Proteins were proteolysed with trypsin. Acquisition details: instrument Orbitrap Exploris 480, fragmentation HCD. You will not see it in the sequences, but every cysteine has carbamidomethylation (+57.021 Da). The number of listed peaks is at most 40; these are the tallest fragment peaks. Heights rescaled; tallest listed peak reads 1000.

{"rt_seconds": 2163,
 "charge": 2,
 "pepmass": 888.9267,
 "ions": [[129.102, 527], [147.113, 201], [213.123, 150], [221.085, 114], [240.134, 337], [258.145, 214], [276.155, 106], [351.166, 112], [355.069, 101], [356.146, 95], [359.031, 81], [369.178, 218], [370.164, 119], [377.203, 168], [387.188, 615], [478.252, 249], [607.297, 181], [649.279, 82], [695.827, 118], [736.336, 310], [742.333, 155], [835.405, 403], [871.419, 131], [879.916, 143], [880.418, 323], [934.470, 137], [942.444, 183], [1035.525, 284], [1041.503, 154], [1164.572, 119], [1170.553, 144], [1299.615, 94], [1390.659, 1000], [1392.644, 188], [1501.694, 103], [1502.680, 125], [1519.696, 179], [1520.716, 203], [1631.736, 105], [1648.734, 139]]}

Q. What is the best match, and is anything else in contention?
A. KEEPEETVVEETTEK
Probability correct: 99%

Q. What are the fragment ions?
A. 147.113 is y1+, 276.155 is y2+, 377.203 is y3+, 478.252 is y4+, 607.297 is y5+, 736.336 is y6+, 835.405 is y7+, 934.470 is y8+, 1035.525 is y9+, 1164.572 is y10+, 1390.659 is y12+, 695.827 is y12++, 1519.696 is y13+, 1648.734 is y14+, 258.145 is b2+, 387.188 is b3+, 742.333 is b6+, 942.444 is b8+, 1041.503 is b9+, 1170.553 is b10+, 1299.615 is b11+, 1501.694 is b13+, 129.102 is y1-H2O+, 1502.680 is y13-NH3+, 1631.736 is y14-NH3+, 240.134 is b2-H2O+, 369.178 is b3-H2O+, 370.164 is b3-NH3+, 879.916 is prec-H2O++, 880.418 is prec-NH3++, 356.146 is internal EEP